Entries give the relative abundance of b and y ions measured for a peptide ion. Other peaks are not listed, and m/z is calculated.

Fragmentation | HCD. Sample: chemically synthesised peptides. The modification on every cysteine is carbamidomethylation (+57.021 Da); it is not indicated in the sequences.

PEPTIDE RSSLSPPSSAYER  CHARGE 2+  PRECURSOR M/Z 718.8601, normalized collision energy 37
175.119 100 y1
244.140 2 b2
304.162 7 y2
314.674 6 b6++
331.172 6 b3
363.201 6 b7++
405.193 3 y7++
444.257 14 b4
453.719 24 y8++
467.225 4 y3
531.289 61 b5
538.262 6 y4
625.294 8 y5
628.341 3 b6
712.326 3 y6
809.379 20 y7
812.426 11 b8
899.458 11 b9
906.432 77 y8
970.495 44 b10
993.464 39 y9
1106.548 24 y10
1133.559 16 b11
1193.580 25 y11
1262.601 39 b12
1280.612 47 y12

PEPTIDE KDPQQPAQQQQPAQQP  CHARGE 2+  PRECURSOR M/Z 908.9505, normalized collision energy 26
116.071 4 y1
244.129 16 y2
372.188 8 y3
469.241 8 b4
540.278 51 y5
575.286 1 b10++
597.299 51 b5
639.315 8 b11++
668.336 8 y6
687.842 4 b12++
694.352 2 b6
723.360 9 b13++
765.389 8 b7
787.390 26 b14++
796.395 11 y7
851.419 100 b15++
893.448 14 b8
924.453 5 y8
1021.506 11 b9
1052.512 2 y9
1149.565 14 b10
1220.602 14 y11
1277.623 44 b11
1348.660 2 y12
1445.713 5 b13
1573.772 3 y14

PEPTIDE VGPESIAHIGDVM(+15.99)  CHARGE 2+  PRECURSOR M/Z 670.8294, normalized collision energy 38
157.097 7 b2
166.053 100 y1
254.150 5 b3
265.122 30 y2
380.149 2 y3
383.193 4 b4
437.170 7 y4
550.254 12 y5
592.784 6 y11++
687.313 18 y6
758.350 18 y7
791.405 6 b8
871.434 8 y8
904.489 4 b9
958.466 20 y9
961.510 1 b10
1076.537 11 b11
1087.509 9 y10
1184.562 1 y11
1241.583 3 y12

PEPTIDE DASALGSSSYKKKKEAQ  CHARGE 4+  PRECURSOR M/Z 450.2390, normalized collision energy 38
147.076 65 y1
187.071 59 b2
218.114 27 y2
274.103 22 b3
345.140 11 b4
430.272 8 y7++
458.225 3 b5
475.251 24 y4
485.272 3 y13+++
511.803 16 y8++
555.319 30 y9++
598.835 43 y10++
603.346 27 y5
642.351 27 y11++
662.349 30 b13++
670.862 100 y12++
727.404 27 y13++
731.441 24 y6
762.923 3 y14++
859.536 16 y7
1022.599 5 y8
1109.631 3 y9

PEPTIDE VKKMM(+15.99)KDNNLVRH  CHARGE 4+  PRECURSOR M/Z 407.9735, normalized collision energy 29
156.077 24 y1
206.127 2 y3++
228.171 6 b2
262.669 10 y4++
312.178 27 y2
319.690 2 y5++
369.188 2 b9+++
411.246 100 y3
434.225 3 y7++
467.908 21 y11+++
491.939 6 b12+++
496.257 7 b8++
498.273 6 y8++
510.606 56 y12+++
524.330 21 y4
553.278 26 b9++
571.790 4 y9++
609.820 4 b10++
637.311 14 y10++
638.373 2 y5
701.358 11 y11++
752.416 3 y6

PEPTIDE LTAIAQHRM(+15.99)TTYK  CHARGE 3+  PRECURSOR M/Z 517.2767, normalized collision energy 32
147.113 16 y1
215.139 20 b2
286.176 2 b3
310.176 6 y2
476.737 3 y7++
540.766 2 y8++
576.285 27 y9++
632.827 25 y10++
668.346 100 y11++
718.869 64 y12++
952.467 3 y7
1151.563 3 y9

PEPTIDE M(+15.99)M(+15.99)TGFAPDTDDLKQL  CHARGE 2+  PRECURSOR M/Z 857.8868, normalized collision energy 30
132.102 4 y1
260.160 27 y2
295.078 79 b2
388.255 47 y3
396.126 20 b3
453.147 22 b4
501.340 20 y4
600.216 26 b5
616.366 11 y5
671.253 31 b6
728.310 8 b13++
731.393 5 y6
792.339 4 b14++
832.441 12 y7
947.468 5 y8
1044.521 100 y9
1115.558 37 y10
1214.434 4 b11
1262.626 10 y11
1319.648 21 y12
1420.695 26 y13

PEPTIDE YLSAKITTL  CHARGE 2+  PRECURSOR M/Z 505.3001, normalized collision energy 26
132.102 7 y1
233.150 7 y2
277.155 32 b2
364.187 3 b3
423.768 1 y8++
575.376 5 y5
646.413 7 y6
676.403 2 b6
733.445 100 y7
777.451 5 b7
846.529 10 y8
878.498 5 b8

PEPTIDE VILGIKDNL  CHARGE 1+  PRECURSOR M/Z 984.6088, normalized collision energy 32
213.160 29 b2
383.265 86 b4
489.267 100 y4
496.349 12 b5
659.372 33 y6
739.471 37 b7
772.456 30 y7
853.514 21 b8

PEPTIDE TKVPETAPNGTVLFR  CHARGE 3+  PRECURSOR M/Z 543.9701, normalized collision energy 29
175.119 31 y1
230.150 24 b2
267.674 3 y4++
322.187 13 y2
328.684 4 b6++
329.218 25 b3
364.203 4 b7++
412.729 4 b8++
426.271 4 b4
435.271 41 y3
452.256 100 y8++
487.775 6 y9++
498.261 9 b10++
534.340 41 y4
538.298 13 y10++
555.314 7 b5
598.320 7 b12++
635.388 10 y5
651.346 16 y12++
656.361 15 b6
692.409 42 y6
700.880 12 y13++
727.398 55 b7
728.396 21 b14++
764.928 8 y14++
806.452 36 y7
903.505 53 y8
974.542 6 y9
1075.589 5 y10